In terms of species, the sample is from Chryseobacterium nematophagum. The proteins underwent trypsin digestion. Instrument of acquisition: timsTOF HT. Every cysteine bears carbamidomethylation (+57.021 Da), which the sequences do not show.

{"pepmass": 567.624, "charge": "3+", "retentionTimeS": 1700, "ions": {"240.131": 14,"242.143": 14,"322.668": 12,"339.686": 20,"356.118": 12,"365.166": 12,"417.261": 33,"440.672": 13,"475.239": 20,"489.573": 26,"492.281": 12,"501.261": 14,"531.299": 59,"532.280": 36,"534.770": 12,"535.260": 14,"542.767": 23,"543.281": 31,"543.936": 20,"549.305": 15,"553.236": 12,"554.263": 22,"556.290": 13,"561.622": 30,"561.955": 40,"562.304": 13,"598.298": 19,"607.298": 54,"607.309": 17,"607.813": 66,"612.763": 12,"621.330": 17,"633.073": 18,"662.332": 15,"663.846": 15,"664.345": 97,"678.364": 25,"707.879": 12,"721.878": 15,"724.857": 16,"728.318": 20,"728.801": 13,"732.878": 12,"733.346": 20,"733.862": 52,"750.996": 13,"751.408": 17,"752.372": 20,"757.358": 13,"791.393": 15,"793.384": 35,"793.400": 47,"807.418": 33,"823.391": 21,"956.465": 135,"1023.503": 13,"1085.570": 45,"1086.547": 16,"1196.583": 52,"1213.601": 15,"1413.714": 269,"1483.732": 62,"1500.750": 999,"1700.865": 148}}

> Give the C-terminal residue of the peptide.
It is arginine (R).

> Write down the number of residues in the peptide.
It has 14 residues.

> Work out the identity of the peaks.
y3 417.261, y4 531.299, y5 678.364, y5^2+ 339.686, y6 793.400, y7 956.465, y9 1213.601, y9^2+ 607.298, y10^2+ 663.846, y11 1413.714, y12 1500.750, y13^2+ 807.418, b9 1023.503, y9-NH3 1196.583, y9-H2O^2+ 598.298, y12-NH3 1483.732, precursor-H2O^3+ 561.622, precursor-NH3^3+ 561.955, precursor 1700.865, int(KYDF) 554.263

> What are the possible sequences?
1) SLSSIEKYDFNNKR: 99%

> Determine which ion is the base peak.
Peak m/z 1500.750 -> y12: the last 12 residues (SSIEKYDFNNKR), charge 1+.